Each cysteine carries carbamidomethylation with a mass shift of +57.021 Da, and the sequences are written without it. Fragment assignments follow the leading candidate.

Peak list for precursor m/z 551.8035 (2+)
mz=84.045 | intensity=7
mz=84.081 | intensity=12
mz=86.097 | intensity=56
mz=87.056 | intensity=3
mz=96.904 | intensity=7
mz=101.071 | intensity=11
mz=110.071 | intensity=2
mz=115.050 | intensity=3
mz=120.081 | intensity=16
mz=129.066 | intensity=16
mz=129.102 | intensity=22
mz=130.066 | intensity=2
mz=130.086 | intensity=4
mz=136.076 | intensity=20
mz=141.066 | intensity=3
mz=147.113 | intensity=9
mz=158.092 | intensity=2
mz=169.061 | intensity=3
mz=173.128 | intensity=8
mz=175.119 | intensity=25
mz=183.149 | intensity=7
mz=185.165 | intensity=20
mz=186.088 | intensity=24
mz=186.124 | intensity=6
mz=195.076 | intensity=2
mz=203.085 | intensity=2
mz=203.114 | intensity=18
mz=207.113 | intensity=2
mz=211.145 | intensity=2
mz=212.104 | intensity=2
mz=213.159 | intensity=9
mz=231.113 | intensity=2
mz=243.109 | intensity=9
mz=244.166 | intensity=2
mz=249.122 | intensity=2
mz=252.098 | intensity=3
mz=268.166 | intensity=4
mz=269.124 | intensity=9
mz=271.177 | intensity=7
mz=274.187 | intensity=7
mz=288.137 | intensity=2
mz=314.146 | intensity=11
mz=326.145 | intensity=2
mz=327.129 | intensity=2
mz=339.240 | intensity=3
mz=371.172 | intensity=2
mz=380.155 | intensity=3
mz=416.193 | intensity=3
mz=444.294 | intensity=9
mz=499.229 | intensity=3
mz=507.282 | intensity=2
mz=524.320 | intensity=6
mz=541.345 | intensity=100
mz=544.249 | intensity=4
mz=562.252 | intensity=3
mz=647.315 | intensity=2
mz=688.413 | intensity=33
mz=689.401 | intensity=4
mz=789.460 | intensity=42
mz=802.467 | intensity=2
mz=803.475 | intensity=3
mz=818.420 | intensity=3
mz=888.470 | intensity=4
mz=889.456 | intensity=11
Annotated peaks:
* 175.119 = y1 +R
* 274.187 = y2 +V
* 444.294 = y4 +GL
* 541.345 = y5 +P
* 271.177 = y5++
* 688.413 = y6 +F
* 789.460 = y7 +T
* 129.066 = b2 +AG
* 186.088 = b3 +G
* 314.146 = b4 +Q
* 524.320 = y5-NH3
* 507.282 = y10-H2O++
* 544.249 = b6-H2O
* 101.071 = a2
* 158.092 = a3
* 87.056 = GG-CO internal
* 115.050 = GG internal
* 185.165 = LV-CO internal
* 213.159 = LV internal
* 231.113 = TF-H2O internal
* 243.109 = GGQ internal
* 249.122 = TF internal
* 268.166 = PGL internal
* 84.045 = immonium Q-NH3
* 86.097 = immonium L/I
* 120.081 = immonium F
Suggested sequence: AGGQTFPGLVR
Confidence: 0.99
Other candidates: none
Modifications: none
Monoisotopic mass: 1101.5931 Da
Matched intensity: 68%
Bond coverage: 8 of 10

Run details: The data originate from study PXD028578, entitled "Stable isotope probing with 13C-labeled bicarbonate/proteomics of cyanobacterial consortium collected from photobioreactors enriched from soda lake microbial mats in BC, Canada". Taxonomy: Phormidium sp. OSCR. Recorded for this sample: material: cell pellet; treatment: 13C-bicarbonate (2% 13C); setting: stirred photobioreactor, 16:8 h light:dark. Enzyme: trypsin. Instrument used: Q Exactive. Fragmentation used: HCD.